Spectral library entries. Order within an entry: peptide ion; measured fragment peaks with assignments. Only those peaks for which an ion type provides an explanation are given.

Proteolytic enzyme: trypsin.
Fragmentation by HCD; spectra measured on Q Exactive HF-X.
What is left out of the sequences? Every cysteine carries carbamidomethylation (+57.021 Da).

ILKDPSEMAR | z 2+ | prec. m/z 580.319
933.458|29% y8+
805.360|39% y7+
690.333|100% y6+
571.308|9% parent-H2O++
523.774|16% y9++
470.305|18% b4+
467.233|46% y8++
458.722|5% y8-NH3++
357.219|7% int. LKD
227.179|13% b2+
199.183|33% a2+
175.122|17% y1+
102.057|5% E immonium
Est. probability: 99%

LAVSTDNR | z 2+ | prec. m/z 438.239
762.388|28% y7+
691.347|60% y6+
592.274|64% y5+
505.239|15% y4+
289.166|31% y2+
185.131|100% b2+
175.121|17% y1+
157.136|88% a2+
Est. probability: 99%

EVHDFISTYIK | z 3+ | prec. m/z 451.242
723.354|5% b6-H2O+
628.281|41% b5+
611.352|100% y5+
610.271|57% b5-H2O+
600.284|14% a5+
593.340|6% y5-H2O+
562.306|9% y9++
524.315|29% y4+
481.211|36% b4+
465.240|5% int. ISTY
463.199|78% b4-H2O+
423.267|26% y3+
405.699|5% b7-H2O++
400.167|8% int. HDF
366.184|7% b3+
352.155|24% int. STY
334.144|37% int. STY-H2O
297.173|5% y5-H2O++
265.122|12% int. TY
260.201|34% y2+
253.096|14% int. HD
242.190|4% y2-H2O+
237.127|7% int. TY-CO
232.103|6% b4-H2O++
201.126|8% a2+
189.090|8% int. ST
161.094|5% int. ST-CO
147.115|40% y1+
136.078|33% Y immonium
130.088|15% y1-NH3+
129.104|20% y1-H2O+
120.083|50% F immonium
110.073|13% H immonium
Est. probability: 99%

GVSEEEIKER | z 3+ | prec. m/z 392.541
803.429|29% y6+
674.390|15% y5+
545.347|14% y4+
510.259|56% y8++
501.260|7% y8-H2O++
466.740|8% y7++
432.262|15% y3+
304.168|9% y2+
175.121|9% y1+
157.099|13% b2+
129.104|100% a2+
112.089|7% R-NH3 immonium
102.057|6% E immonium
Est. probability: 99%